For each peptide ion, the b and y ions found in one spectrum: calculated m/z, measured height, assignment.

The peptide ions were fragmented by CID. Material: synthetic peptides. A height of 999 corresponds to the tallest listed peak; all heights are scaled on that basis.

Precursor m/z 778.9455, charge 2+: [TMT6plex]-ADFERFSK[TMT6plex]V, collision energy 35
301.2073:40 = b1
416.2343:240 = b2
424.7268:20 = b5^2
433.2765:90 = y5^2
475.3441:40 = y2
497.7978:10 = y6^2
562.3762:90 = y3
563.3027:50 = b3
571.3320:999 = y7^2
628.8455:90 = y8^2
692.3453:270 = b4
709.4446:150 = y4
720.4060:470 = b8^2
848.4464:100 = b5
865.5457:190 = y5
994.5883:20 = y6
995.5148:30 = b6
1082.5469:30 = b7
1141.6567:220 = y7
1256.6836:40 = y8

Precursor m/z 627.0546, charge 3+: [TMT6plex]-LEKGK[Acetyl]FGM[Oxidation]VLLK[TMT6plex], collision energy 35
301.7256:10 = y3^2
343.2543:30 = b1
376.2757:769 = y1
414.2631:50 = b5^2
424.7775:60 = y5^2
453.2882:30 = y6^2
472.2969:30 = b2
487.7972:120 = b6^2
489.3598:999 = y2
516.3080:90 = b7^2
526.8224:70 = y7^2
589.8257:310 = b8^2
600.3918:210 = b3
602.4438:899 = y3
611.8752:50 = y8^2
639.3599:410 = b9^2
640.3859:110 = y9^2
657.4133:30 = b4
695.9019:410 = b10^2
701.5123:330 = y4
704.4334:20 = y10^2
752.4440:320 = b11^2
768.9547:50 = y11^2
827.5188:210 = b5
848.5477:70 = y5
905.5692:200 = y6
974.5872:80 = b6
1031.6086:40 = b7
1052.6376:60 = y7

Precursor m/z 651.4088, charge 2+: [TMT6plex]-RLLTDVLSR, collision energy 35
345.6927:40 = y6^2
375.2350:20 = y3
386.2713:70 = b1
402.2347:20 = y7^2
414.7607:140 = b5^2
464.2949:40 = b6^2
474.3035:999 = y4
499.3554:30 = b2
520.8369:50 = b7^2
564.3529:90 = b8^2
589.3304:50 = y5
612.4395:100 = b3
690.3781:20 = y6
713.4871:20 = b4
803.4622:60 = y7
828.5141:899 = b5
916.5462:150 = y8
927.5825:40 = b6
1040.6665:60 = b7
1127.6986:110 = b8